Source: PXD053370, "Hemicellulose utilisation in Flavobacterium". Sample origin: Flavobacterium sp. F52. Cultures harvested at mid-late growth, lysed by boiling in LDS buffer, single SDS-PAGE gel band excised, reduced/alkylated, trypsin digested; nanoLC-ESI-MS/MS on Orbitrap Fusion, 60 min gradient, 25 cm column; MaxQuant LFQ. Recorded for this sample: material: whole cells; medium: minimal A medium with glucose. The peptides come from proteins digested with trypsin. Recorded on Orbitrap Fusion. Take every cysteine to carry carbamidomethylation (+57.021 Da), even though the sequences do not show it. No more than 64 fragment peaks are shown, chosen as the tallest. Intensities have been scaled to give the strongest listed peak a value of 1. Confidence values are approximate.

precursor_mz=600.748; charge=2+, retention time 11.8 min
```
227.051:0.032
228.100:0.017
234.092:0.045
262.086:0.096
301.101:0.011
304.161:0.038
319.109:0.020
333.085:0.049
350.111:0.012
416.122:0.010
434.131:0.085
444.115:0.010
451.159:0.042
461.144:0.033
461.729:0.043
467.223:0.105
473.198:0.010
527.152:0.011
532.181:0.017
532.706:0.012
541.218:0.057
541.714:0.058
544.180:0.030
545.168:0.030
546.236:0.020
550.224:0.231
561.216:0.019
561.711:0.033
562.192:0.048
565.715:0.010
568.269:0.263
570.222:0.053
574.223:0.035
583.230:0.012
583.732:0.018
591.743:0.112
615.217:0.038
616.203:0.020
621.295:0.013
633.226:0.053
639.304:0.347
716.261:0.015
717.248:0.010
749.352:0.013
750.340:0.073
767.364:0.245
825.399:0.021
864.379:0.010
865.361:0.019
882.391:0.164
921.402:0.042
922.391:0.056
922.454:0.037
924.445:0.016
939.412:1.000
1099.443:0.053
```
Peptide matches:
- TCGDQATYER [99%]
Modifications: only the fixed ones; Molecular formula: C47H73N15O20S; Share of listed intensity explained: 88%; Neutral mass: 1199.481 Da; Residues the ladder does not order: E9-R10
Identified fragments: 234.092 [a2], 262.086 [b2], 304.161 [y2], 319.109 [b3], 333.085 [internal CGD], 416.122 [b4-H2O], 434.131 [b4], 461.144 [internal CGDQ], 467.223 [y3], 541.218 [y9-H2O 2+], 541.714 [y9-NH3 2+], 544.180 [b5-H2O], 545.168 [b5-NH3], 550.224 [y9 2+], 562.192 [b5], 568.269 [y4], 591.743 [prec-H2O 2+], 615.217 [b6-H2O], 616.203 [b6-NH3], 621.295 [y5-H2O], 633.226 [b6], 639.304 [y5], 716.261 [b7-H2O], 717.248 [b7-NH3], 749.352 [y6-H2O], 750.340 [y6-NH3], 767.364 [y6], 864.379 [y7-H2O], 865.361 [y7-NH3], 882.391 [y7], 921.402 [y8-H2O], 922.391 [y8-NH3], 939.412 [y8], 1099.443 [y9]